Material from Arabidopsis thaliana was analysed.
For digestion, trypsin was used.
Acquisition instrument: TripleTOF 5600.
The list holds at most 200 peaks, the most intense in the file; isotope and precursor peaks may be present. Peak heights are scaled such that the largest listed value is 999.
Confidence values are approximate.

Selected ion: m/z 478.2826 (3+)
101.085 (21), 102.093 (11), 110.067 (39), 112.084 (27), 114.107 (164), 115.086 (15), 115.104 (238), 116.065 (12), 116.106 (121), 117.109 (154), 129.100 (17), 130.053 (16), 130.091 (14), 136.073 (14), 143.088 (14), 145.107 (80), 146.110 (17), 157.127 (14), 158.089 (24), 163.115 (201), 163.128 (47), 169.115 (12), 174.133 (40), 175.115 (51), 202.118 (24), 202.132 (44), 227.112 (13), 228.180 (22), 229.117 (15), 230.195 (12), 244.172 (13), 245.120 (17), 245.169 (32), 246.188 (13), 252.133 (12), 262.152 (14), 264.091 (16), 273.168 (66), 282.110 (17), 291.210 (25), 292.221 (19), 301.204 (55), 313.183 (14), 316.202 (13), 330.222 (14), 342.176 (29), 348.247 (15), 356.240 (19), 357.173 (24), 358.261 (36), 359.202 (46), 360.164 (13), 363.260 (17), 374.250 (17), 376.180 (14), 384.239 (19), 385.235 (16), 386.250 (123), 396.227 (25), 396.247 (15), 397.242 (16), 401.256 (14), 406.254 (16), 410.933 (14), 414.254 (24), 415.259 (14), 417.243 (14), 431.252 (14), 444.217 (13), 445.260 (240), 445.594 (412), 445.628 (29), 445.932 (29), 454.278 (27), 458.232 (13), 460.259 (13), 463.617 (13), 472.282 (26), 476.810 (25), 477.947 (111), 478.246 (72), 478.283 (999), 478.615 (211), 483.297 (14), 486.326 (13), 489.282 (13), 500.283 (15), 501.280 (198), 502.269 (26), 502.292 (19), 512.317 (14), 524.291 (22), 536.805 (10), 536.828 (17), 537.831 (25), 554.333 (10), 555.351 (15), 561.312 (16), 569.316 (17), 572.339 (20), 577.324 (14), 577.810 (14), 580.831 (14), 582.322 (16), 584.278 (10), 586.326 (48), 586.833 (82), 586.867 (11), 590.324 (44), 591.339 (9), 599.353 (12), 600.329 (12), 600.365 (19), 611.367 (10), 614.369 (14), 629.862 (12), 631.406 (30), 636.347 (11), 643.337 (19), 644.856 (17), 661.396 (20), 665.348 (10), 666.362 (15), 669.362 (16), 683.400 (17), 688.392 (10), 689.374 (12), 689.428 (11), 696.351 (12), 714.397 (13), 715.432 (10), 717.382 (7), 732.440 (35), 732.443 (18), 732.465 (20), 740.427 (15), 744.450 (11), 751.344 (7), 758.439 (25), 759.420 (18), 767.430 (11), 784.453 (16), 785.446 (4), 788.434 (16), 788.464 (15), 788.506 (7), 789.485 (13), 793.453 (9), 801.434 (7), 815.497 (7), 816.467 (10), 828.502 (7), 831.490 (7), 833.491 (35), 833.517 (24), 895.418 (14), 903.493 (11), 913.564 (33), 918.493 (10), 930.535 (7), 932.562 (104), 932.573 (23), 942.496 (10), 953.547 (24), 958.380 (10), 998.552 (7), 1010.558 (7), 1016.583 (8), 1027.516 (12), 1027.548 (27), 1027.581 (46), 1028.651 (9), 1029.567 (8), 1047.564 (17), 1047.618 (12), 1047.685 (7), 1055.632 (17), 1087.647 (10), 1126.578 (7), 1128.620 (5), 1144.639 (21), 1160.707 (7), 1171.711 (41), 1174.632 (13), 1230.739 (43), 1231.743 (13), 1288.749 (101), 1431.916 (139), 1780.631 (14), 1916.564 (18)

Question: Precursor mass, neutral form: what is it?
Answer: Taking the proton mass 1.00728 off the m/z and then multiplying by 3 gives 1431.826 Da.

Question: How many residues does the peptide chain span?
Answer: Residues: 11.

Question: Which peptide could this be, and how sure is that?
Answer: (+144.10)-GALDVTTK(+144.10)PSR - 0.99

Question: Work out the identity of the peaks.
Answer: 262.152: y2, 359.202: y3, 631.406: y4, 316.202: y4++, 732.443: y5, 833.491: y6, 932.562: y7, 524.291: y8++, 580.831: y9++, 202.132: b1, 273.168: b2, 386.250: b3, 501.280: b4, 537.831: b8++, 1171.711: b9, 629.862: b10++, 158.089: y1-NH3, 245.120: y2-NH3, 342.176: y3-NH3, 614.369: y4-NH3, 715.432: y5-NH3, 815.497: y6-H2O, 816.467: y6-NH3, 1029.567: y8-H2O, 572.339: y9-NH3++, 174.133: a1, 245.169: a2, 358.261: a3, 472.282: prec-H2O+++, 478.283: prec+++, 114.107: reporter ion, 115.104: reporter ion, 116.106: reporter ion, 117.109: reporter ion, 478.615: prec+++ M+1

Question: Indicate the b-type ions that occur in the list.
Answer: b1, b2, b3, b4, b8, b9 and b10.

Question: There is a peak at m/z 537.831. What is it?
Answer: At m/z 537.831 the ion is b8++, which denotes the first 8 residues (GALDVTTK), charge 2+.

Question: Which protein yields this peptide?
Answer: High-affinity nitrate transporter 3.1 (NRT3.1, Q9FGS5), residues 35 to 45; the same sequence is also encoded elsewhere (other genes: 1).

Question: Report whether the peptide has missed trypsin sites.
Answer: No, none.